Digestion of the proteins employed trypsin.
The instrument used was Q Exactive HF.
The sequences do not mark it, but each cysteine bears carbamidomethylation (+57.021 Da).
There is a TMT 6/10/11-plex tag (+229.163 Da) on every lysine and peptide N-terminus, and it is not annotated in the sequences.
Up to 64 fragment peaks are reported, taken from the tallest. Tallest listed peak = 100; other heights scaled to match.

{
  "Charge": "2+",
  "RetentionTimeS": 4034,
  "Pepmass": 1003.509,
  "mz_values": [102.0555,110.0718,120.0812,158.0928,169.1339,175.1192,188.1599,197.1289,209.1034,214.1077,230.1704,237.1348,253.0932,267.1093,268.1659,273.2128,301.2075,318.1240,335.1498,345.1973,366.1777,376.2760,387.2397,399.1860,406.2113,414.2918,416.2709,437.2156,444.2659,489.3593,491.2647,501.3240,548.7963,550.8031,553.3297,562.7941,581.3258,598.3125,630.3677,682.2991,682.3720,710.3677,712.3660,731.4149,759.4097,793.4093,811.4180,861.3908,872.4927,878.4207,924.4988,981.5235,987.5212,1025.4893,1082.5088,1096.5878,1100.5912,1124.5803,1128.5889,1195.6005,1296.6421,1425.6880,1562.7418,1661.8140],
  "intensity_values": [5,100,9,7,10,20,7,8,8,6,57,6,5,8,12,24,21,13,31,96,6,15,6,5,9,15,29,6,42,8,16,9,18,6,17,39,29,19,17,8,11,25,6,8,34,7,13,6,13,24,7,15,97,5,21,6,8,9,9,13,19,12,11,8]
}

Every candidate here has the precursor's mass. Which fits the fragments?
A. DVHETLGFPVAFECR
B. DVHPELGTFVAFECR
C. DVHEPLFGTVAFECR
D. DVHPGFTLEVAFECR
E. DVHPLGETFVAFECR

A - DVHETLGFPVAFECR. Matches (b and y ions) = 20 for A, 9 for B, 13 for C, 11 for D and 9 for E.

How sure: near certain, 99%
Ions assigned: y1 (175.1192); y2 (335.1498); y5 (682.2991); y7 (878.4207); y8 (1025.4893); y9 (1082.5088); y10 (1195.6005); y11 (1296.6421); y12 (1425.6880); y13 (1562.7418); y14 (1661.8140); b1 (345.1973); b2 (444.2659); b3 (581.3258); b4 (710.3677); b5 (811.4180); b6 (924.4988); b7 (981.5235); b7++ (491.2647); b8 (1128.5889); y1-NH3 (158.0928); y2-NH3 (318.1240); y7-NH3 (861.3908); b5-H2O (793.4093); a2 (416.2709); a3 (553.3297); a4 (682.3720); a8 (1100.5912); PV-CO internal (169.1339); PV internal (197.1289); VH internal (237.1348); HE internal (267.1093); PVA internal (268.1659); VHE internal (366.1777); immonium E (102.0555); immonium H (110.0718); immonium F (120.0812); tag ion (230.1704)
Looks chimeric with: AISEELDHALNDM(ox)TSI (2+, m/z 1002.50): b2 (414.2918); b3 (501.3240); b4 (630.3677); b5 (759.4097); b6 (872.4927); b7 (987.5212); b8 (1124.5803)